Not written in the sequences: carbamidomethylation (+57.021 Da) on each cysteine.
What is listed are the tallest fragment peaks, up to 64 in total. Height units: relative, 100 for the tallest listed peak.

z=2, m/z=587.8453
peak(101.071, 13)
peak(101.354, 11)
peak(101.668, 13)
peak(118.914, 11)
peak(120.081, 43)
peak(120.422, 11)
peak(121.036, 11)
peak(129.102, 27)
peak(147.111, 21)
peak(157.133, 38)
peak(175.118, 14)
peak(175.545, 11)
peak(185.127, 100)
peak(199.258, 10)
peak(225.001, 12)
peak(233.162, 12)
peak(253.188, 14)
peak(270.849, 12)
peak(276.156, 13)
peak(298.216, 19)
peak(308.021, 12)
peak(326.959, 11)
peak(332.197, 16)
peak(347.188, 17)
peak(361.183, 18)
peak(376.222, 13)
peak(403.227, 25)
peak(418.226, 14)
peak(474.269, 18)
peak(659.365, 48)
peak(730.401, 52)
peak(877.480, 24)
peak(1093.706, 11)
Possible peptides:
1. IALFAAGLAAQ(deam)K, 99%
Chemical formula: C55H91N13O15; Calculated monoisotopic mass: 1173.6758 Da; Precursor error: +0.2 ppm; Explained intensity: 63%; Bond coverage: 8 of 11; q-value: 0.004; Organism: Bacillus subtilis; Neutral mass: 1173.676 Da
Fragment matches: 147.11 is y1; 276.16 is y2; 347.19 is y3; 418.23 is y4; 659.37 is y7; 730.40 is y8; 877.48 is y9; 185.13 is b2; 298.22 is b3; 129.10 is y1-H2O; 157.13 is a2; 403.23 is internal ALFA; 120.08 is Imm-F

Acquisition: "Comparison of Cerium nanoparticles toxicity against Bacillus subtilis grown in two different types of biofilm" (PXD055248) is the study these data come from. The sample was taken from Bacillus subtilis. Recorded for this sample: strain: NCIB3610. Proteins were subjected to digestion with trypsin. Instrument = Q Exactive.